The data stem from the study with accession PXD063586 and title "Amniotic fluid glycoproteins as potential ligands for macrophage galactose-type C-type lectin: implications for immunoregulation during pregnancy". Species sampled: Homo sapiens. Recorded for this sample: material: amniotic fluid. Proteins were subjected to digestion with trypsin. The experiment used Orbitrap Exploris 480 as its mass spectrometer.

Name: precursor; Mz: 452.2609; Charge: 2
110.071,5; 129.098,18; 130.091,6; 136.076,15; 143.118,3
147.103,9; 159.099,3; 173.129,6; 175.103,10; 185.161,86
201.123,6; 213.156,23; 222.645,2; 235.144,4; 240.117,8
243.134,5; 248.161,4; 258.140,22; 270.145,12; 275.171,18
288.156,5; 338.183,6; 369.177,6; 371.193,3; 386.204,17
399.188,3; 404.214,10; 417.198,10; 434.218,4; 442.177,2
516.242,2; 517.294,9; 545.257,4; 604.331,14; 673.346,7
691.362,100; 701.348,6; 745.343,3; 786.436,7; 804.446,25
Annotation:
275.171 y2 +QK
404.214 y3 +E
517.294 y4 +I
604.331 y5 +S
691.362 y6 +S
804.446 y7 +L
386.204 y3-H2O
673.346 y6-H2O
786.436 y7-H2O
173.129 internal LS-CO
201.123 internal LS
243.134 internal IE
270.145 internal LSS-H2O
288.156 internal LSS
371.193 internal IEQ
417.198 internal SSIE
ID: VLSSIEQK
How sure: 65%
Not ruled out: VISSIEQK, probability 30%
These differ only by I and L, which have the same mass.